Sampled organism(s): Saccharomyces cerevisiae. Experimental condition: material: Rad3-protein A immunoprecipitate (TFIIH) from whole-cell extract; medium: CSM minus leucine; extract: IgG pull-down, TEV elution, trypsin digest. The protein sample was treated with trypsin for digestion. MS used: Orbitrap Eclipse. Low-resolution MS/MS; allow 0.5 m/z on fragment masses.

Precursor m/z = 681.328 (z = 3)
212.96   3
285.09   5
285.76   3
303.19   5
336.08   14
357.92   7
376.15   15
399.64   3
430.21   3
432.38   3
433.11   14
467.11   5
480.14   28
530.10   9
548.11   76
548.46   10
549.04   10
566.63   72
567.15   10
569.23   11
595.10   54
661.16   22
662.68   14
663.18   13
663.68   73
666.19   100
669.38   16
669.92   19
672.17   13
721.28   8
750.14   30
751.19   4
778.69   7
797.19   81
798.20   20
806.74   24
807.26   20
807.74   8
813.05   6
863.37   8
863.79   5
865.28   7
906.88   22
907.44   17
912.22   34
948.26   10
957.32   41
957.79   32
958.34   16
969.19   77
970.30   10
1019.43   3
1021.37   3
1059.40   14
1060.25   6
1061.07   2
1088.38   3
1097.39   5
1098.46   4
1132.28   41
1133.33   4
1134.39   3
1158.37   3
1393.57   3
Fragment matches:
303.19 → y3 +AGR
432.38 → y4 +E
569.23 → y5 +H
399.64 → y7²⁺ +ND
1059.40 → y9 +NF
530.10 → y9²⁺
1158.37 → y10 +V
661.16 → y11²⁺ +Y
778.69 → y13²⁺ +YA
806.74 → y14²⁺ +G
863.37 → y15²⁺ +L
906.88 → y16²⁺ +S
957.32 → y17²⁺ +T
430.21 → b4
721.28 → b7 +GYA
1097.39 → b10 +YVN
1060.25 → y9 iso1
Peptide call: KTSLGYAYVNFNDHEAGR
Certainty: 99%
Not ruled out: none
PTMs: none
Calculated monoisotopic mass: 2040.9654 Da
Intensity explained: 16%
Backbone bonds with an ion: 13 of 17
Protein match: Polyadenylate-binding protein, cytoplasmic and nuclear (PAB1, P04147)
Protein positions: 76-93
Species: Saccharomyces cerevisiae